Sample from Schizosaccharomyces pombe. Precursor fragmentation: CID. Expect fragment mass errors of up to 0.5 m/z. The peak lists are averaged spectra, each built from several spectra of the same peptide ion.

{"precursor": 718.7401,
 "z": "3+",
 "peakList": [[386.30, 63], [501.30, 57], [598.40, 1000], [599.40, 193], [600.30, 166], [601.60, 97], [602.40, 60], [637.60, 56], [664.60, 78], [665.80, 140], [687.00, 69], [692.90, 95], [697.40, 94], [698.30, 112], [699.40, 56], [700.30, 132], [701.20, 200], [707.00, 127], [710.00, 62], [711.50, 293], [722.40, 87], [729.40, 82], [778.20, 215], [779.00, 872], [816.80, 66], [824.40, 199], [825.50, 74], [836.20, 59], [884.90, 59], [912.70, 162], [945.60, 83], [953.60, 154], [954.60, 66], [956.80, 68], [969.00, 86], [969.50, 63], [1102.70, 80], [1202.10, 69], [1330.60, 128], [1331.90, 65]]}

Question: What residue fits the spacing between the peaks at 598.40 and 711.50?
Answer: For a gap of 113.10, the match is leucine or isoleucine (L/I), with residue mass 113.08.

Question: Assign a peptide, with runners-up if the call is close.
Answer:
#1 GSVAADVEPYLVELLPAVIAK	secure, 99%

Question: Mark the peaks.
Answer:
b5	386.30
y6	598.40
y6 13C	599.40
b12++	601.60
b13++	665.80
y7	711.50
b14++	722.40
b8	729.40
y14++	778.20
b15++	779.00
y16++	884.90
b18++	912.70
y9	953.60
y9 13C	954.60
b19++	969.00
b13	1330.60

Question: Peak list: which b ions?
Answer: b5, b8, b12, b13, b14, b15, b18 and b19.

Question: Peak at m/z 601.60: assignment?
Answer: m/z 601.60 represents b12++, namely the first 12 residues (GSVAADVEPYLV), charge 2+.

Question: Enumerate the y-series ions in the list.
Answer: y6, y7, y9, y14 and y16.